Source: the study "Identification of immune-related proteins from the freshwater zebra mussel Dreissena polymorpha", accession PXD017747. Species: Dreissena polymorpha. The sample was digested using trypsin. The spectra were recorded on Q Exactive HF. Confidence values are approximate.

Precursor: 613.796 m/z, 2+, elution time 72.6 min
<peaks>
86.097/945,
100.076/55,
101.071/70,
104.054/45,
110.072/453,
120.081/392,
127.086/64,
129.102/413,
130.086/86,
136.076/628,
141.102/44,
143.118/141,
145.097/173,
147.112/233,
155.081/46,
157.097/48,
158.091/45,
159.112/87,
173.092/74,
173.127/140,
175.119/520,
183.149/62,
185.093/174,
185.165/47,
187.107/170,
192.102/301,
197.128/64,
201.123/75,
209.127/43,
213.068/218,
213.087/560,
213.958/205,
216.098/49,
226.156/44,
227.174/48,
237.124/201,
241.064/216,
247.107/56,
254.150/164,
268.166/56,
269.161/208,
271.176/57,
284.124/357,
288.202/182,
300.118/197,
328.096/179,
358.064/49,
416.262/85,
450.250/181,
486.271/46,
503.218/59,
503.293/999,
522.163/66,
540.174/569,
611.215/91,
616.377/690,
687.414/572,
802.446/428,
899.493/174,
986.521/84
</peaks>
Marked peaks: y1 +R 175.119 | y2 +I 288.202 | y3 +Q 416.262 | y4 +S 503.293 | y5 +L 616.377 | y6 +A 687.414 | y7 +D 802.446 | y8 +P 899.493 | y8^2 450.250 | y9 +S 986.521 | b2 +C[+39.9949]P 241.064 | b3 +S 328.096 | b5 +PD 540.174 | b6 +A 611.215 | y1-NH3 158.091 | y2-NH3 271.176 | y4-NH3 486.271 | b5-H2O 522.163 | a2 213.068 | internal-PS-CO 157.097 | internal-LS-CO 173.127 | internal-PS 185.093 | internal-LS 201.123 | internal-PD 213.087 | internal-SQ 216.098 | internal-PDA 284.124 | internal-SPD 300.118 | L/I immonium 86.097 | Q immonium 101.071
ID: C[+39.9949]PSPDALSQIR
Est. probability: 75%
Neutral mass: 1225.577 Da